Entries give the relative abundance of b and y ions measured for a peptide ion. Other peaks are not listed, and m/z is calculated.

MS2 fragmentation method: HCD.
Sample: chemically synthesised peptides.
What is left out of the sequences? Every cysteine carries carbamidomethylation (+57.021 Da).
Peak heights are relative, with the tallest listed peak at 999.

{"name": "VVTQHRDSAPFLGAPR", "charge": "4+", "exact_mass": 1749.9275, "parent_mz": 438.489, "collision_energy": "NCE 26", "mz_array": [136.589, 175.119, 199.144, 200.619, 257.161, 272.172, 300.192, 332.174, 343.209, 361.209, 379.221, 400.230, 418.722, 428.250, 462.238, 497.757, 513.314, 518.271, 546.283, 551.294, 565.309, 619.817, 660.383, 662.349, 676.359, 704.870, 757.436, 836.437, 923.469, 994.506], "intensity_array": [14, 32, 33, 5, 32, 121, 4, 10, 55, 3, 10, 999, 7, 3, 44, 565, 207, 4, 250, 3, 8, 389, 31, 15, 8, 25, 8, 12, 4, 93], "assignment": ["y2²⁺", "y1", "b2", "y4²⁺", "y5²⁺", "y2", "b3", "b9³⁺", "y3", "b6²⁺", "y7²⁺", "y4", "b7²⁺", "b4", "b8²⁺", "b9²⁺", "y5", "y14³⁺", "b10²⁺", "y15³⁺", "b5", "b11²⁺", "y6", "y12²⁺", "b12²⁺", "b13²⁺", "y7", "b7", "b8", "b9"]}

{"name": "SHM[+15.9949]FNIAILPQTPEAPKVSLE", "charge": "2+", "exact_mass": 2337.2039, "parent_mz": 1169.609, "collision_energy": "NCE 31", "mz_array": [225.098, 372.134, 447.245, 519.202, 575.340, 633.245, 672.393, 743.430, 746.329, 817.366, 930.450, 969.525, 1039.541, 1043.534, 1070.573, 1295.684, 1369.693, 1408.768, 1521.852, 1592.889, 1820.016, 1967.085], "intensity_array": [448, 316, 26, 122, 23, 262, 467, 124, 381, 392, 519, 398, 27, 465, 143, 999, 24, 342, 128, 175, 38, 46], "assignment": ["b2", "b3", "y4", "b4", "y5", "b5", "y6", "y7", "b6", "b7", "b8", "y9", "b19²⁺", "b9", "y10", "y12", "b12", "y13", "y14", "y15", "y17", "y18"]}

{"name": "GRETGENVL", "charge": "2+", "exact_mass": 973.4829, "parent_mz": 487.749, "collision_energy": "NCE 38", "mz_array": [132.102, 214.130, 231.170, 251.124, 315.646, 343.172, 372.667, 422.201, 444.220, 474.256, 501.242, 630.284, 744.327, 843.396], "intensity_array": [162, 34, 39, 7, 11, 33, 11, 17, 69, 4, 147, 503, 999, 32], "assignment": ["y1", "b2", "y2", "b5²⁺", "b6²⁺", "b3", "b7²⁺", "b8²⁺", "b4", "y4", "b5", "b6", "b7", "b8"]}

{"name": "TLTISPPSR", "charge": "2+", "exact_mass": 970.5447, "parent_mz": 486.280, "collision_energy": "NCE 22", "mz_array": [175.119, 215.139, 228.632, 272.148, 316.187, 359.204, 379.214, 429.271, 435.756, 456.257, 516.303, 543.289, 656.373, 757.420], "intensity_array": [4, 599, 5, 24, 210, 8, 167, 50, 11, 390, 70, 800, 326, 999], "assignment": ["y1", "b2", "y4²⁺", "y5²⁺", "b3", "y3", "y7²⁺", "b4", "y8²⁺", "y4", "b5", "y5", "y6", "y7"]}